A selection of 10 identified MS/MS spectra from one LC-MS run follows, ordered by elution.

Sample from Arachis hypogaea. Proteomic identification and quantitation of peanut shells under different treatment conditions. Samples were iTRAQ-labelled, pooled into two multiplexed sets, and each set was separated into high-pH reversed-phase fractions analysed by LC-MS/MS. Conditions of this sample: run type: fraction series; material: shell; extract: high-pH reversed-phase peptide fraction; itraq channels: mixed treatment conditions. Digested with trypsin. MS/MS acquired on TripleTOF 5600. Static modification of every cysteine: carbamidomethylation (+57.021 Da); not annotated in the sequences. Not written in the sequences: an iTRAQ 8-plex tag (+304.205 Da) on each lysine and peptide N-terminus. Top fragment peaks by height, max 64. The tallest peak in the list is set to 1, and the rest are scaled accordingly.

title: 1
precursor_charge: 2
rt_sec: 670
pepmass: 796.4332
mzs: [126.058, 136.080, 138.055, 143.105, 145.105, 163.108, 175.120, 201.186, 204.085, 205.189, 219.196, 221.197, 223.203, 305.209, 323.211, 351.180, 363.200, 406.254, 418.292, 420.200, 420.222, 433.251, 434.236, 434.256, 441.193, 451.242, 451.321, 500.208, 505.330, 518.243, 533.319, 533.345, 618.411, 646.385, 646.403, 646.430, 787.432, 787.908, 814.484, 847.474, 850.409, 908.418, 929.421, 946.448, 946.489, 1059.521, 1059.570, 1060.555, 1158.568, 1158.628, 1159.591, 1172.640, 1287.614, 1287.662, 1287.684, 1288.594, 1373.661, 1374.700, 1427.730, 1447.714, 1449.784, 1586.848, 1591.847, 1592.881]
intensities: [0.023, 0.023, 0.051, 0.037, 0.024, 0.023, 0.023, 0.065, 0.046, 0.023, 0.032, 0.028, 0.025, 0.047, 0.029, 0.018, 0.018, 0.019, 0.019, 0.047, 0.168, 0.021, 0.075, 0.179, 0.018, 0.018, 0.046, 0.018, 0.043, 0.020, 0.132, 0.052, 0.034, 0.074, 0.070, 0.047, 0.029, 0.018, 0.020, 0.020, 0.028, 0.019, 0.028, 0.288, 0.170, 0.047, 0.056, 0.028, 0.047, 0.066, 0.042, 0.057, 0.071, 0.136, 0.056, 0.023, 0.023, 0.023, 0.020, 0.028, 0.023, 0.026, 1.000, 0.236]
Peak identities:
| m/z | ion |
|---|---|
| 175.120 | y1+ |
| 363.200 | y3+ |
| 420.222 | y4+ |
| 946.448 | y10+ |
| 1158.628 | y12+ |
| 434.256 | b1+ |
| 533.319 | b2+ |
| 646.403 | b3+ |
| 814.484 | b5+ |
| 1172.640 | b9+ |
| 929.421 | y10-NH3+ |
| 406.254 | a1+ |
| 505.330 | a2+ |
| 618.411 | a3+ |
| 787.432 | precursor-H2O++ |
| 787.908 | precursor-NH3++ |
| 1591.847 | precursor+ |
Call: EVLPAGSVDGSTR
Est. probability: 0.99
PTMs: only the fixed ones
Measured neutral mass: 1590.852 Da

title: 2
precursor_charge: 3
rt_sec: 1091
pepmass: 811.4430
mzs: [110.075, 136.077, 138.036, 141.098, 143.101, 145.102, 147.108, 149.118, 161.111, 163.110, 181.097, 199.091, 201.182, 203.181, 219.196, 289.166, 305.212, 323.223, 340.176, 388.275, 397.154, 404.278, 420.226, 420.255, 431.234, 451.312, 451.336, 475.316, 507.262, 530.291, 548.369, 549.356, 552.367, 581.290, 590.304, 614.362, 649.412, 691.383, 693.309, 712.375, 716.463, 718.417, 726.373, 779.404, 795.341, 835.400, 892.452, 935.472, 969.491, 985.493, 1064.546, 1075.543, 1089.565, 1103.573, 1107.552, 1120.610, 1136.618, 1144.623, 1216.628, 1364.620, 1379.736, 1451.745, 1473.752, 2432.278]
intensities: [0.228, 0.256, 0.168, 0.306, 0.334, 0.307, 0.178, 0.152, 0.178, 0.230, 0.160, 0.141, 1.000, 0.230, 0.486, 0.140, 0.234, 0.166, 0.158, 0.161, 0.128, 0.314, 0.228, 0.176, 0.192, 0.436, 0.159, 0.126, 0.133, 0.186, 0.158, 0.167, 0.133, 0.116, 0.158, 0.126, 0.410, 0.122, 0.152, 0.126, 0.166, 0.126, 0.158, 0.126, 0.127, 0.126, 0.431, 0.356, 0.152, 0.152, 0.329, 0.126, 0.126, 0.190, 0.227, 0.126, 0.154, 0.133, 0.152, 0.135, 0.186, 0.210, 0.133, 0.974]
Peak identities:
| m/z | ion |
|---|---|
| 451.312 | y1+ |
| 552.367 | y2+ |
| 649.412 | y3+ |
| 507.262 | b2+ |
| 1120.610 | b8+ |
| 892.452 | b14++ |
| 590.304 | b3-H2O+ |
| 935.472 | b6-NH3+ |
| 1103.573 | b8-NH3+ |
| 1216.628 | b9-NH3+ |
| 305.212 | tag ion |
Call: DSTSTRPAIFAMSNPTK
Est. probability: 0.90
PTMs: only the fixed ones
Measured neutral mass: 2431.307 Da

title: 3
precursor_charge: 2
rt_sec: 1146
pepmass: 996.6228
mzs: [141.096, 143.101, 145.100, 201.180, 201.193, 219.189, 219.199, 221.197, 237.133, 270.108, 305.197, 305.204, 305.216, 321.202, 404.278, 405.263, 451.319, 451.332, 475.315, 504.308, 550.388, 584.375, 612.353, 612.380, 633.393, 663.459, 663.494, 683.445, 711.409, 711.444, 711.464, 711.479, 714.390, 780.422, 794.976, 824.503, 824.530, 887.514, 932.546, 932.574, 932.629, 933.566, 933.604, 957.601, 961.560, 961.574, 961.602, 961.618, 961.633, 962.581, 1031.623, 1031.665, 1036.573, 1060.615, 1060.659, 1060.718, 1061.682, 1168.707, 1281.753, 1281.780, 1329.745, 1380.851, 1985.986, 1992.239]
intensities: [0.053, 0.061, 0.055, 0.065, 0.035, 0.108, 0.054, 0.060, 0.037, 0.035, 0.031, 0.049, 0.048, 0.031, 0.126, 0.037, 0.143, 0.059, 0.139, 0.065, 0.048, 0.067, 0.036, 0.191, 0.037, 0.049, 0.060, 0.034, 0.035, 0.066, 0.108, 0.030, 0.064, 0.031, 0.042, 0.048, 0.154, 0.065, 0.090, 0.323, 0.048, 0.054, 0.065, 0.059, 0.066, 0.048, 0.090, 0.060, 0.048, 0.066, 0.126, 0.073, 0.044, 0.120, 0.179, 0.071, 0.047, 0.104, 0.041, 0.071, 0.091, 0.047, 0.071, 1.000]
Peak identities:
| m/z | ion |
|---|---|
| 451.319 | y1+ |
| 550.388 | y2+ |
| 663.459 | y3+ |
| 932.574 | y6+ |
| 1031.623 | y7+ |
| 1168.707 | y8+ |
| 1281.780 | y9+ |
| 1380.851 | y10+ |
| 794.976 | y12++ |
| 404.278 | b1+ |
| 475.315 | b2+ |
| 612.380 | b3+ |
| 711.444 | b4+ |
| 824.530 | b5+ |
| 961.602 | b6+ |
| 1060.659 | b7+ |
| 1329.745 | b10+ |
| 584.375 | a3+ |
| 270.108 | internal PGD |
Call: VAHVLHVPGDIVK
Est. probability: 0.99
PTMs: only the fixed ones
Measured neutral mass: 1991.231 Da

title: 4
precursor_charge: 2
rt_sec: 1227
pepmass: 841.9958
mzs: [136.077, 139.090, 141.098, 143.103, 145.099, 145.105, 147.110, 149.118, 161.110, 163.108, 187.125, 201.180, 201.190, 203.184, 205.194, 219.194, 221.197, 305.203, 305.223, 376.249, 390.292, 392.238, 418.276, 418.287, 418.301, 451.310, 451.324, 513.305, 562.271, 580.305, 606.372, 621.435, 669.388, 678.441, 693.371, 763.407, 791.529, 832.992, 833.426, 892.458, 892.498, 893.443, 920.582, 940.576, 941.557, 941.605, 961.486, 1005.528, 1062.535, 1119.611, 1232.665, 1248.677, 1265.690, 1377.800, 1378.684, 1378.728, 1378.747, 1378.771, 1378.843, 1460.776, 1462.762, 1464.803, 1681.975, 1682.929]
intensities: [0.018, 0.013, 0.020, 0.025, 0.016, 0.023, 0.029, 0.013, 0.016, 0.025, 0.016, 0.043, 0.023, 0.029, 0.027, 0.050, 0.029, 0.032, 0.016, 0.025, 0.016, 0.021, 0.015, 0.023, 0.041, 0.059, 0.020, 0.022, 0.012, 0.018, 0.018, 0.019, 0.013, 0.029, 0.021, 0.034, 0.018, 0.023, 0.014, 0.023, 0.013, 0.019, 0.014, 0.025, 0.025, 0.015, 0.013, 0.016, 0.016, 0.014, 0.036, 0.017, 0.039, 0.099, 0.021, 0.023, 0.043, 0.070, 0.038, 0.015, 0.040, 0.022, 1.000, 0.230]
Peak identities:
| m/z | ion |
|---|---|
| 451.324 | y1+ |
| 621.435 | y3+ |
| 678.441 | y4+ |
| 791.529 | y5+ |
| 920.582 | y6+ |
| 1265.690 | y9+ |
| 418.301 | b1+ |
| 763.407 | b4+ |
| 892.458 | b5+ |
| 1005.528 | b6+ |
| 1232.665 | b9+ |
| 1248.677 | y9-NH3+ |
| 606.372 | a3+ |
| 832.992 | precursor-H2O++ |
Call: LSEEEIGGLK
Est. probability: 0.90
PTMs: only the fixed ones
Measured neutral mass: 1681.977 Da

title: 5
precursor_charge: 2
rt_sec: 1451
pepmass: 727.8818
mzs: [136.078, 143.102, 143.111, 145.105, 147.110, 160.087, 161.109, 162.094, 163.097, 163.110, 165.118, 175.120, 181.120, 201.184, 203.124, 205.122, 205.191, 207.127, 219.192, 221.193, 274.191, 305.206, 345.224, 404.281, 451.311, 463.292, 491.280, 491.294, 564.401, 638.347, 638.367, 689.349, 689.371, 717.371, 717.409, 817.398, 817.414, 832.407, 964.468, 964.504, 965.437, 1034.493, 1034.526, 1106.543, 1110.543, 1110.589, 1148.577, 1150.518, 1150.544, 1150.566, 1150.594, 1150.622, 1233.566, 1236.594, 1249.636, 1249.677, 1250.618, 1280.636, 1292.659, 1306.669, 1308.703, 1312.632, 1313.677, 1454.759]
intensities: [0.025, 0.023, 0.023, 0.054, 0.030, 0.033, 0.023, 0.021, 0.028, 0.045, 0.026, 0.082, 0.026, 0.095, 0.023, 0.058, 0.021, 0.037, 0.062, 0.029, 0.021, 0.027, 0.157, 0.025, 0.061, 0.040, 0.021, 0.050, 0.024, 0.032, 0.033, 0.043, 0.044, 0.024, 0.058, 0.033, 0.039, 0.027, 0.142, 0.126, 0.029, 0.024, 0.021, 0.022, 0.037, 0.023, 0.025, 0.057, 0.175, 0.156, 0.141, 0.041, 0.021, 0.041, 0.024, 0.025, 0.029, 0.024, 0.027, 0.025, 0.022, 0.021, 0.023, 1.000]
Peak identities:
| m/z | ion |
|---|---|
| 175.120 | y1+ |
| 274.191 | y2+ |
| 345.224 | y3+ |
| 689.349 | y7+ |
| 817.414 | y8+ |
| 964.468 | y9+ |
| 491.294 | b1+ |
| 638.367 | b2+ |
| 1110.543 | b7+ |
| 1280.636 | b9+ |
| 463.292 | a1+ |
| 1454.759 | precursor+ |
Call: WFQGTADAVR
Est. probability: 0.99
PTMs: only the fixed ones
Measured neutral mass: 1453.749 Da

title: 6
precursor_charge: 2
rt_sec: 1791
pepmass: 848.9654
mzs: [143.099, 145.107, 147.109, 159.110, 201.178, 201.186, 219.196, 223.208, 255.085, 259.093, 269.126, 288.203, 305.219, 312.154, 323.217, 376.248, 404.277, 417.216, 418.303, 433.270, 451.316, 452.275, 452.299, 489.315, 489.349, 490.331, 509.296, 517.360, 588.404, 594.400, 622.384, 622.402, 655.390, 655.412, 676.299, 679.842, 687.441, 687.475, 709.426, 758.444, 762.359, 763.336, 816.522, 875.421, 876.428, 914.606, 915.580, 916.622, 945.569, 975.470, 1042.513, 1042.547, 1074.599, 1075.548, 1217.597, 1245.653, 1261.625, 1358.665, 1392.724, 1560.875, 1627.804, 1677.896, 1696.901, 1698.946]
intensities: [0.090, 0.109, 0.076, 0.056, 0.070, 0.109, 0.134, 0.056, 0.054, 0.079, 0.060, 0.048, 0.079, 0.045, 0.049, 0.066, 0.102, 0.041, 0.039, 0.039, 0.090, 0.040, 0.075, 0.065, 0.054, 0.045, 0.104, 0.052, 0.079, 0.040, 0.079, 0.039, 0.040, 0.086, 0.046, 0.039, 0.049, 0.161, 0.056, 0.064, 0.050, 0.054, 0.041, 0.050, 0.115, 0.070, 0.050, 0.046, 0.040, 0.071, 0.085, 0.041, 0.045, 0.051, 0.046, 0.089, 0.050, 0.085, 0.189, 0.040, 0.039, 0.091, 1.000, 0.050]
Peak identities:
| m/z | ion |
|---|---|
| 451.316 | y1+ |
| 655.412 | y3+ |
| 1075.548 | y7+ |
| 1245.653 | y9+ |
| 452.275 | b1+ |
| 509.296 | b2+ |
| 622.384 | b3+ |
| 709.426 | b4+ |
| 1042.513 | b7+ |
| 594.400 | a3+ |
| 1696.901 | precursor+ |
Call: FGISMSDGFK
Est. probability: 0.90
PTMs: only the fixed ones
Measured neutral mass: 1695.916 Da

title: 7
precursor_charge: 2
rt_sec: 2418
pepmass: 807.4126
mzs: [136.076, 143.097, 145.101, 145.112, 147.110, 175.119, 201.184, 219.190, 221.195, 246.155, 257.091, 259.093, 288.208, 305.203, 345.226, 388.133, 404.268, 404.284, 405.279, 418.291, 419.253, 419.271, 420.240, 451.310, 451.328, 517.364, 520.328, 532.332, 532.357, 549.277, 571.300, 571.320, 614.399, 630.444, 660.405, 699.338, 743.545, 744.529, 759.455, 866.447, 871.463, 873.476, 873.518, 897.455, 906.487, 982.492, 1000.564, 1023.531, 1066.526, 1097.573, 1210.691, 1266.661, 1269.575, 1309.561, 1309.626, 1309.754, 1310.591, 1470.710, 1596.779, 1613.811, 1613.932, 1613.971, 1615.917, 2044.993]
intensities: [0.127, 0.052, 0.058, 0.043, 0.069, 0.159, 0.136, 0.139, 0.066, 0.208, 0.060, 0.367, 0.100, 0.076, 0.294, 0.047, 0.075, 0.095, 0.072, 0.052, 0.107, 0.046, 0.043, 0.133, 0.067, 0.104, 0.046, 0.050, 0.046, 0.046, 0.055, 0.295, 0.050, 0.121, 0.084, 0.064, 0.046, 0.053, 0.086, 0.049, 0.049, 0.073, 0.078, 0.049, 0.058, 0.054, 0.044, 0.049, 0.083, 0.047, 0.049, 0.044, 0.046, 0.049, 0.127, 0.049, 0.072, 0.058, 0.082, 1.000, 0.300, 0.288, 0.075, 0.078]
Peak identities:
| m/z | ion |
|---|---|
| 175.119 | y1+ |
| 288.208 | y2+ |
| 345.226 | y3+ |
| 1066.526 | y9+ |
| 419.253 | b1+ |
| 897.455 | b5+ |
| 1269.575 | b8+ |
| 1309.561 | b9-NH3+ |
| 1613.811 | precursor+ |
Call: NEFMAAWDGLR
Est. probability: 0.90
PTMs: only the fixed ones
Measured neutral mass: 1612.811 Da

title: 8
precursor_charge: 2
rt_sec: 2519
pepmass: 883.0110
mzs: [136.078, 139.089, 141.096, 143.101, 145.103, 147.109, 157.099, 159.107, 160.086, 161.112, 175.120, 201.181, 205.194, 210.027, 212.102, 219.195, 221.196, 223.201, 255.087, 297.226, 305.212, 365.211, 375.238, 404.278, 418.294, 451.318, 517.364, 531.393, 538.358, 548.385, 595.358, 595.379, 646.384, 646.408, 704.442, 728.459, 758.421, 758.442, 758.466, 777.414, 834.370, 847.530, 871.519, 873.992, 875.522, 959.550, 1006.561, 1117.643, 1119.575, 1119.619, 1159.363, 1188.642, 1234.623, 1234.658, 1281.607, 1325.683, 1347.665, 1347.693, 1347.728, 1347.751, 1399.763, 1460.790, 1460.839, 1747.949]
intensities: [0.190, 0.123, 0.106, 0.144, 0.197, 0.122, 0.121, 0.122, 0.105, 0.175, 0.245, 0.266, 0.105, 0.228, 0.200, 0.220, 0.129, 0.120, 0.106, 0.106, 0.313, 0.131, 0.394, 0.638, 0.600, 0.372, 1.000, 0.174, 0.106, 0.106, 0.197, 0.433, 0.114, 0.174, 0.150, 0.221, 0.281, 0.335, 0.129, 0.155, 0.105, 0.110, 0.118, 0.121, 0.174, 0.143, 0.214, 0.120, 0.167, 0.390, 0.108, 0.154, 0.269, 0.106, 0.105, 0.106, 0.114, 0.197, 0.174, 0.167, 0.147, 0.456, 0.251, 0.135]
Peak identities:
| m/z | ion |
|---|---|
| 175.120 | y1+ |
| 375.238 | y3+ |
| 1119.619 | y11+ |
| 1234.623 | y12+ |
| 1347.728 | y13+ |
| 418.294 | b1+ |
| 531.393 | b2+ |
| 646.408 | b3+ |
| 873.992 | precursor-H2O++ |
| 305.212 | tag ion |
Call: LLDSASSVVVDTVR
Est. probability: 0.90
PTMs: only the fixed ones
Measured neutral mass: 1764.007 Da

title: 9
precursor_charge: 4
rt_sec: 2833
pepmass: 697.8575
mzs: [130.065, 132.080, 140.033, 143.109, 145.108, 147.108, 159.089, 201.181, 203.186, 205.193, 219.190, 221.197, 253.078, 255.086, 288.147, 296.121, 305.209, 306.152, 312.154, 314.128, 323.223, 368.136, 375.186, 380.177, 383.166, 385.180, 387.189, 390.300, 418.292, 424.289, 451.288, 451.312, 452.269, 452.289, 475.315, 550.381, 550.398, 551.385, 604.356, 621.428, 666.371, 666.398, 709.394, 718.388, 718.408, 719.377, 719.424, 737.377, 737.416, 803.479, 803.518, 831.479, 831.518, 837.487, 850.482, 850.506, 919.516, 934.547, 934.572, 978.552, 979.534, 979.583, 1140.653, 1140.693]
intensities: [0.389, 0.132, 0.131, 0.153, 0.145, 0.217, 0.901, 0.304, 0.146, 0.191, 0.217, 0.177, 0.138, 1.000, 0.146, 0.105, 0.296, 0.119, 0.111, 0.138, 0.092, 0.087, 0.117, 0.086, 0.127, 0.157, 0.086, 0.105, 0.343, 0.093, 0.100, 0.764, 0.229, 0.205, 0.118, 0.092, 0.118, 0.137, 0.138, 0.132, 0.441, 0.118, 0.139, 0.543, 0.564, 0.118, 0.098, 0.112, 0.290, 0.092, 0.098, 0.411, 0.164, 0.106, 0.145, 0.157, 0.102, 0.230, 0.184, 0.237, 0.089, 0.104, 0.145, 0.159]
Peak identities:
| m/z | ion |
|---|---|
| 451.312 | y1+ |
| 550.381 | y2+ |
| 621.428 | y3+ |
| 837.487 | y5+ |
| 934.547 | y6+ |
| 418.292 | b1+ |
| 475.315 | b2+ |
| 604.356 | b3+ |
| 718.408 | b4+ |
| 831.479 | b5+ |
| 978.552 | b6+ |
| 719.424 | y4-NH3+ |
| 390.300 | a1+ |
| 159.089 | immonium W |
| 305.209 | tag ion |
Call: LGENIFWGSGSDWTPTDAVK
Est. probability: 0.99
PTMs: only the fixed ones
Measured neutral mass: 2787.401 Da

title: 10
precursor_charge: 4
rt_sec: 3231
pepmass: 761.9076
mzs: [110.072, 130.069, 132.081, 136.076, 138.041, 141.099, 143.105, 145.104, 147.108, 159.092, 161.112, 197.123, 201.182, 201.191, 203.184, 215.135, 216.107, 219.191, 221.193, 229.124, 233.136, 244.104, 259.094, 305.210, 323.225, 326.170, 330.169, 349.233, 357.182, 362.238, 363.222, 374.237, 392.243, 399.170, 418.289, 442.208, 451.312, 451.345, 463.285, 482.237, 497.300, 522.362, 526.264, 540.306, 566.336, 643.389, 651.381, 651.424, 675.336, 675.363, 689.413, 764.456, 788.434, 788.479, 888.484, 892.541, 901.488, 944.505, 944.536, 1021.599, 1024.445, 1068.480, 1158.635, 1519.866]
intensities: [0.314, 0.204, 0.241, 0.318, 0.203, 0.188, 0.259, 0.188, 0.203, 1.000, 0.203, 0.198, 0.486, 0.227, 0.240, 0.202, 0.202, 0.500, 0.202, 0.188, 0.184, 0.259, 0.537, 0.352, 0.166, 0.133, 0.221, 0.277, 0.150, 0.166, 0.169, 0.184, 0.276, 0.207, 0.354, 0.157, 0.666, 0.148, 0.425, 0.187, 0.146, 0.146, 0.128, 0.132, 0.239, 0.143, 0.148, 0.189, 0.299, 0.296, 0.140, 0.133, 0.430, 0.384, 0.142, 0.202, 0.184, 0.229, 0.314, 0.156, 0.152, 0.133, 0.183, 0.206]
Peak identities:
| m/z | ion |
|---|---|
| 451.312 | y1+ |
| 522.362 | y2+ |
| 892.541 | y5+ |
| 1021.599 | y6+ |
| 1158.635 | y7+ |
| 392.243 | b1+ |
| 463.285 | b2+ |
| 675.363 | b4+ |
| 788.434 | b5+ |
| 944.536 | b7+ |
| 374.237 | y4-NH3++ |
| 326.170 | internal PDL |
| 330.169 | internal LSE |
| 110.072 | immonium H |
| 159.092 | immonium W |
Call: SAPDLVGWLSELNEAHEQLEAK
Est. probability: 0.90
PTMs: only the fixed ones
Measured neutral mass: 3043.601 Da